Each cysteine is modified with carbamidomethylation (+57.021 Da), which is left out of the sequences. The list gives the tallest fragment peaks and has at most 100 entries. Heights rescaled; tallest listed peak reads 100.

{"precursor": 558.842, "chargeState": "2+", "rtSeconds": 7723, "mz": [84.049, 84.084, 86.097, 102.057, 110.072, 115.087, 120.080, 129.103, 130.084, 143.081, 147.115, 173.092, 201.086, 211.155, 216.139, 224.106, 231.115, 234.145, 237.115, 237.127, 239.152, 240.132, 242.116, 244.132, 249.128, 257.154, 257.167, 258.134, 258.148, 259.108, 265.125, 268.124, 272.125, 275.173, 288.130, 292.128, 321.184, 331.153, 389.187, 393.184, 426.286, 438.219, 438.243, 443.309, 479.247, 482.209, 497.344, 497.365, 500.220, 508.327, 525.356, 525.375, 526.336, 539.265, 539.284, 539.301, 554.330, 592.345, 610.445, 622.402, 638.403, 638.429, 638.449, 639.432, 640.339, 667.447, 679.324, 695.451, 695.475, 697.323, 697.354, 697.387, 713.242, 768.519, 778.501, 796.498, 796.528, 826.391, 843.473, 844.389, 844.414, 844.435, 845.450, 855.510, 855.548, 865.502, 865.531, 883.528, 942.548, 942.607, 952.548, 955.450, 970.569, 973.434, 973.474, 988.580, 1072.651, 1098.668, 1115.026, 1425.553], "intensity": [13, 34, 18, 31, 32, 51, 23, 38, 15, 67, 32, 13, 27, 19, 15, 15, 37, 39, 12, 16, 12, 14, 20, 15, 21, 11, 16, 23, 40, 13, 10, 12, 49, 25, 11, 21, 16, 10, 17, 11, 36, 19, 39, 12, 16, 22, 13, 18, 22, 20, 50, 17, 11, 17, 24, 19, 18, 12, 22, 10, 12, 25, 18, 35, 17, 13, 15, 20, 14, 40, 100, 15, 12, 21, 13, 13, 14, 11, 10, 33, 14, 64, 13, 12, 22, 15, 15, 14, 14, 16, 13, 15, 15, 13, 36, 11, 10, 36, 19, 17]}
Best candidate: RVGLVLGTSSK, probability 99%
Modifications: none
Explained intensity: 28%
Stretches of unproven order: R1-L4
Assigned peaks:
* 525.356 = b5
* 234.145 = y2
* 129.103 = y1-H2O
* 231.115 = y5-H2O 2+
* 426.286 = b4
* 147.115 = y1
* 638.429 = b6
* 610.445 = a6
* 855.548 = a9
* 768.519 = a8
* 508.327 = b5-NH3
* 695.451 = b7
* 86.097 = immonium L/I
* 497.365 = a5
* 321.184 = y3
* 479.247 = y5
* 865.531 = b9-H2O
* 130.084 = y1-NH3
* 216.139 = y2-H2O
* 970.569 = b10
* 883.528 = b9
* 942.548 = y10-H2O
* 240.132 = y5 2+
* 778.501 = b8-H2O
* 952.548 = b10-H2O
* 796.498 = b8
* 239.152 = b2-NH3
* 592.345 = y6
* 843.473 = y9-H2O
Likely co-fragmented peptide: AAEFGTTYQK/2 at m/z 558.27, with b2 143.081, b3 272.125, y2 275.173, y4 539.284, y5 640.339, y6 697.354, y7 844.414, y8 973.474

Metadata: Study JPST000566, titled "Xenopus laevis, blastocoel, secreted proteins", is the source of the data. Source species: Xenopus laevis. Proteome analysis of blastocoel fluid from Xenopus laevis embryos to identify secreted proteins, using sensitive nanoLC-MS/MS with miniaturized spray columns. Peptides were produced with trypsin as the protease.